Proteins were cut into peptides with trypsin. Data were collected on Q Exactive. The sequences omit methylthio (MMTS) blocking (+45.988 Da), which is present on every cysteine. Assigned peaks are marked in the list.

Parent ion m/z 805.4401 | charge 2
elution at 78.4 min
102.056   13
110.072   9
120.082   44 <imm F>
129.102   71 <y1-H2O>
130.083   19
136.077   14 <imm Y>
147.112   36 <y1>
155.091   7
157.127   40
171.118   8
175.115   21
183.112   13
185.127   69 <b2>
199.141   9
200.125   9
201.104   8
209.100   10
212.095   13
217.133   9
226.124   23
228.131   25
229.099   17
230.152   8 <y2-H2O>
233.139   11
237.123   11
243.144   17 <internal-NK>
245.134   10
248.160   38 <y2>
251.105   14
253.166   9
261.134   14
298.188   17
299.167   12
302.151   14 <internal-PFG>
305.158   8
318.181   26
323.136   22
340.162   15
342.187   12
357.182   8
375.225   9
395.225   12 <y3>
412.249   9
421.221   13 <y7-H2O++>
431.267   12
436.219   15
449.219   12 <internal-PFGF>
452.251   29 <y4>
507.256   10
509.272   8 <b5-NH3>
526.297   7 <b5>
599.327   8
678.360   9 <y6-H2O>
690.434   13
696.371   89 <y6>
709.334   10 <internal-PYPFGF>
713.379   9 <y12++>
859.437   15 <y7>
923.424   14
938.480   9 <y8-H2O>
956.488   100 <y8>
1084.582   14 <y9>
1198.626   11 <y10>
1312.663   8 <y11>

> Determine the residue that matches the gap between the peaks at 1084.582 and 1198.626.
It works out to 114.044, which fits asparagine (N) (residue mass 114.043).

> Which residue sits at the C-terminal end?
K = lysine.

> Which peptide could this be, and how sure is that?
LALNNKPYPFGFTK
Probability: 99%

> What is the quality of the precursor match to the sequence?
The calculated m/z equals 805.4405; accordingly, the error equals -0.5 ppm.